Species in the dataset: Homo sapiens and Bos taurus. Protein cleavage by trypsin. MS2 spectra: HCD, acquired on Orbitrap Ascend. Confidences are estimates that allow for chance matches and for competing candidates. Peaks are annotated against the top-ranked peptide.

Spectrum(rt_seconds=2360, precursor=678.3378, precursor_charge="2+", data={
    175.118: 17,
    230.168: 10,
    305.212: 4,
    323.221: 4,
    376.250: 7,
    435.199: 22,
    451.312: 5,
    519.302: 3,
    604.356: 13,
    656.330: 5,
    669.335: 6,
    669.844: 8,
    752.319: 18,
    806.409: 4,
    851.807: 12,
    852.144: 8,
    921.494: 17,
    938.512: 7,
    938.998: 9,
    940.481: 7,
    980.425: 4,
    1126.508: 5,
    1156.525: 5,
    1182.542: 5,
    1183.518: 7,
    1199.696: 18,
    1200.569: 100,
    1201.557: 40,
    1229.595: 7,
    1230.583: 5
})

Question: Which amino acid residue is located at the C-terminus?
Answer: Arginine, i.e. R.

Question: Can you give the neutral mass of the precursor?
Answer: 1354.661 Da; that is (m/z − 1.00728) times 2.

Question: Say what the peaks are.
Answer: y1+ at 175.118, y3+ at 435.199, y6+ at 752.319, y8+ at 980.425, b1+ at 376.250, b3+ at 604.356, b6+ at 921.494, precursor-H2O++ at 669.335, whole tag at 305.212

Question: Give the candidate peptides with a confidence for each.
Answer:
1. [+304.2071]-ALDTTDMER 99%

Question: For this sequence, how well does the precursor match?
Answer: The mass error is -8.3 ppm, as the calculated m/z is 678.3434.

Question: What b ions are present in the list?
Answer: b1, b3 and b6.

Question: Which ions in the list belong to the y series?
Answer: y1, y3, y6 and y8.